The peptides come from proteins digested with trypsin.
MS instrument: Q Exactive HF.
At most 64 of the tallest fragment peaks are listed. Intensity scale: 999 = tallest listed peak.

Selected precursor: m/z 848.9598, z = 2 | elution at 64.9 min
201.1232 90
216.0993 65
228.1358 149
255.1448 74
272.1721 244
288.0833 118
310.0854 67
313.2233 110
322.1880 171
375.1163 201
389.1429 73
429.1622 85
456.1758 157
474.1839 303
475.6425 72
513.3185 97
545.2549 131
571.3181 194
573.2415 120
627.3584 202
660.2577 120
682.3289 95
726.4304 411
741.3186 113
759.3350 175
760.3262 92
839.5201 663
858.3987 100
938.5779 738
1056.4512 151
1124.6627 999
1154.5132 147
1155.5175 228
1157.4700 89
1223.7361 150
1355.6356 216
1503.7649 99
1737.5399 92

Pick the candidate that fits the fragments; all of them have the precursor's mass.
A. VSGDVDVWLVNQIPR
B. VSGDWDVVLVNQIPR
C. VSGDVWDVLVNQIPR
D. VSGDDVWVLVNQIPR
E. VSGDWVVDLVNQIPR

Candidate D, VSGDDVWVLVNQIPR.

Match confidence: very high
Fragment matches: 255.1448: y2-NH3, 272.1721: y2, 288.0833: GDD internal, 375.1163: SGDD internal, 456.1758: b5-H2O, 474.1839: b5, 513.3185: y4, 545.2549: a6, 573.2415: b6, 627.3584: y5, 726.4304: y6, 741.3186: b7-H2O, 759.3350: b7, 839.5201: y7, 858.3987: b8, 938.5779: y8, 1124.6627: y9, 1223.7361: y10